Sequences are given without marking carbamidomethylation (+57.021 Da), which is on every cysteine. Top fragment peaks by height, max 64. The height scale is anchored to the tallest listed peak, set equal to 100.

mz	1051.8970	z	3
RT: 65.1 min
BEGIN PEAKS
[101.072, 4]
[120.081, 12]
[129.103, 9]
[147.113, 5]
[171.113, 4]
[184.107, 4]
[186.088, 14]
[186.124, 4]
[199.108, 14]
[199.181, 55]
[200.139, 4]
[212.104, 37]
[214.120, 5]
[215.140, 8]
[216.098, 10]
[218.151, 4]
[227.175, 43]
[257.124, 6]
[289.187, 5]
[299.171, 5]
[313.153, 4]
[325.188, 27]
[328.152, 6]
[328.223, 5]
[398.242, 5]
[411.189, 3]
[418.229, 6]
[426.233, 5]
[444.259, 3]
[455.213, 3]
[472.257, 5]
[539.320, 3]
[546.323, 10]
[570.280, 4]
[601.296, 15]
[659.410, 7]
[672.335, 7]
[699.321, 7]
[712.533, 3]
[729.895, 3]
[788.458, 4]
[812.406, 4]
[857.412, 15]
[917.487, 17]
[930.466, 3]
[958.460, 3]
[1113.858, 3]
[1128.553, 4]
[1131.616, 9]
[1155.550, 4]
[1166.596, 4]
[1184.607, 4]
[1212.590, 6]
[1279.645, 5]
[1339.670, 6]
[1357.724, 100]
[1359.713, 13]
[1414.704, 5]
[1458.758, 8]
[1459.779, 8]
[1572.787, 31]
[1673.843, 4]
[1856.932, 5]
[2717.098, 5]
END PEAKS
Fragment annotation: 147.113 = y1; 218.151 = y2; 289.187 = y3; 418.229 = y4; 546.323 = y5; 659.410 = y6; 788.458 = y7; 917.487 = y8; 1131.616 = y10; 1357.724 = y12; 1458.758 = y13; 729.895 = y13(2+); 1572.787 = y14; 1856.932 = y17; 227.175 = b2; 328.223 = b3; 539.320 = b5; 129.103 = y1-18; 200.139 = y2-18; 1359.713 = b25-18(2+); 1459.779 = b27-18(2+); 199.181 = a2; 171.113 = internal-TP-28; 184.107 = internal-PN-28; 186.088 = internal-GQ; 186.124 = internal-NV-28; 199.108 = internal-TP; 212.104 = internal-PN; 214.120 = internal-NV; 215.140 = internal-IT; 216.098 = internal-NT; 257.124 = internal-AGQ; 299.171 = internal-GQI; 313.153 = internal-TPN; 325.188 = internal-PNL; 328.152 = internal-TPE; 398.242 = internal-IANV; 426.233 = internal-ITPN; 472.257 = internal-PNLF; 570.280 = internal-PETLE; 601.296 = internal-PNLFE; 672.335 = internal-PNLFEA; 699.321 = internal-PETLEE; 101.072 = immonium Q; 120.081 = immonium F
Best candidate: IITPNLFEAGQIANVNTPETLEEIKEAAK
Reliability: 99%
Matched intensity: 87%
Bonds covered: 16 of 28
Source protein: pyridoxal kinase (thiD, S6A379)

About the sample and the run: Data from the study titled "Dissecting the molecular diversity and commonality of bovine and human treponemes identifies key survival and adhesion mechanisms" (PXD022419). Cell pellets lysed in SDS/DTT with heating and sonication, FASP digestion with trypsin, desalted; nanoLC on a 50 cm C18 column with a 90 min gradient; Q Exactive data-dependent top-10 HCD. Experimental condition: organism: Treponema pedis; material: cell pellet. enzyme=trypsin. Instrument of acquisition: Q Exactive.